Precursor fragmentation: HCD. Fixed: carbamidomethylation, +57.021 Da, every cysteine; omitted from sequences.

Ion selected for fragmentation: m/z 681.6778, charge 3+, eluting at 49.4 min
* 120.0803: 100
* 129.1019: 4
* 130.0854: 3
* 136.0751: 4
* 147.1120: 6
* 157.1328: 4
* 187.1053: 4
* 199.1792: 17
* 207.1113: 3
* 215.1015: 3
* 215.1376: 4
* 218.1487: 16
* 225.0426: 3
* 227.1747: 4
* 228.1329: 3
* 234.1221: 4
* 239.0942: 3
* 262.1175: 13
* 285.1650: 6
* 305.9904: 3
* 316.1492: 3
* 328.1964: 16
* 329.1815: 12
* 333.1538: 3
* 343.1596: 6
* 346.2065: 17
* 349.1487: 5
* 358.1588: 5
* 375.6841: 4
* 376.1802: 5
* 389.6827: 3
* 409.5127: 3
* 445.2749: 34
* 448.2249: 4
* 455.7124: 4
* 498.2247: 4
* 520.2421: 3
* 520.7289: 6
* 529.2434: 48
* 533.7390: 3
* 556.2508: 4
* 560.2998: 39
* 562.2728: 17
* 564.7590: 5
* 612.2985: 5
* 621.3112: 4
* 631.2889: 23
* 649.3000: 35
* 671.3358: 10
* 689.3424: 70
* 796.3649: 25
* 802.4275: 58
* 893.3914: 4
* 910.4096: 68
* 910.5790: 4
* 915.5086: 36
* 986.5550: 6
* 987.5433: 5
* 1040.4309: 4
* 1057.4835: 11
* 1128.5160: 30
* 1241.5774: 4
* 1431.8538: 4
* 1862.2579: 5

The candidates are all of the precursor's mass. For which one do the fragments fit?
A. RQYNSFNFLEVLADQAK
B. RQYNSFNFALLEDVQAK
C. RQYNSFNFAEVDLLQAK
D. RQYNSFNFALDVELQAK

Candidate B.

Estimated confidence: firm
Annotation: immonium F 120.08; y6 689.34; b7 910.41; y7 802.43; b8²⁺ 529.24; y5 560.30; y8 915.51; b5 649.30; y4 445.27; b9 1128.52; b6 796.36; b5-H2O 631.29; y3 346.21; int LL-CO 199.18; b4 562.27; y2 218.15; y3-H2O 328.20; int FN 262.12; y3-NH3 329.18; b8 1057.48; y6-H2O 671.34; int DVQ 343.16; b8-NH3²⁺ 520.73; y9 986.56; b2 285.17; y1 147.11; b10-H2O²⁺ 612.30; b9²⁺ 564.76; int LED 358.16; int NSF 349.15; int FN-CO 234.12; b7²⁺ 455.71; b7-NH3 893.39; b3 448.22; y1-H2O 129.10; immonium Y 136.08; b10²⁺ 621.31; int LL 227.17; b9-NH3²⁺ 556.25; int DV-CO 187.11; b8-H2O²⁺ 520.24; int NFA 333.15; b5-H2O²⁺ 316.15; y1-NH3 130.09; int VQ 228.13; b6-H2O²⁺ 389.68; int DV 215.10